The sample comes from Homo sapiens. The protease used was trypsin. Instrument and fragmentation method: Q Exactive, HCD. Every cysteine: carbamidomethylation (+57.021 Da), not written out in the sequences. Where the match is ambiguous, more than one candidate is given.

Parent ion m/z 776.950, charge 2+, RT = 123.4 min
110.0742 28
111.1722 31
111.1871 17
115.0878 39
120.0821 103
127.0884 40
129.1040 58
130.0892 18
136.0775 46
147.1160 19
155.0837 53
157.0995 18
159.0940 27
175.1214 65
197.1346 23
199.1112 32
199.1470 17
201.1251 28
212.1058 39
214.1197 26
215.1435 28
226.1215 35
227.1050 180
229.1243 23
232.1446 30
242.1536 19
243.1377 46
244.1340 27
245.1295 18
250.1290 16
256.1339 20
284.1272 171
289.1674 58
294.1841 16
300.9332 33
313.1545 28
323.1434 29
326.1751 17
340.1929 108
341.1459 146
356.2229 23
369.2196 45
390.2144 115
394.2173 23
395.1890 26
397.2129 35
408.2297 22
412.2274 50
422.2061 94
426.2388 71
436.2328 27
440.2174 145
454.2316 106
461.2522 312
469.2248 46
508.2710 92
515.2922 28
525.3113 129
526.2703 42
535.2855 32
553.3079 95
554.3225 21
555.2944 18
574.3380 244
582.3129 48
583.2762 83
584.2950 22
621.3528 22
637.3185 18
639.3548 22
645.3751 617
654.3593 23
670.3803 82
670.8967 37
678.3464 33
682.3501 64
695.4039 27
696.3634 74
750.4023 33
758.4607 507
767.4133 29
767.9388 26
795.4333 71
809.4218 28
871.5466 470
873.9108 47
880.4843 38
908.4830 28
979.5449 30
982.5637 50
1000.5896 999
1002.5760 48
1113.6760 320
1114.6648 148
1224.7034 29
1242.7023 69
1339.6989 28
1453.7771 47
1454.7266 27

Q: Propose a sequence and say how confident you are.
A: VGGPEIELIAIATGGR (prob. 99%)

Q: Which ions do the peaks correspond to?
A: internal GP-CO 127.0884, a2 129.1040, internal GP 155.0837, b2 157.0995, y1 175.1214, internal PE-CO 199.1112, internal GGP 212.1058, b3 214.1197, internal EI-CO 215.1435, internal PE 227.1050, y2 232.1446, internal EI 243.1377, internal GPE 284.1272, y3 289.1674, internal PEI 340.1929, internal IEL 356.2229, y4 390.2144, internal GPEI 397.2129, a5 412.2274, b5-H2O 422.2061, b5 440.2174, y5 461.2522, a6 525.3113, b6 553.3079, y6 574.3380, y7 645.3751, b7 682.3501, internal PEIELI 695.4039, y8 758.4607, parent-H2O(2+) 767.9388, b8 795.4333, y9 871.5466, y10 1000.5896, y11 1113.6760, y12-H2O 1224.7034

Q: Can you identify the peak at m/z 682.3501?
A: m/z 682.3501 is b7: the first 7 residues (VGGPEIE), charge 1+.

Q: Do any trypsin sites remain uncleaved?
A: No.

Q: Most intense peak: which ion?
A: You are looking at y10 at m/z 1000.5896, which corresponds to the last 10 residues (ELIAIATGGR), charge 1+.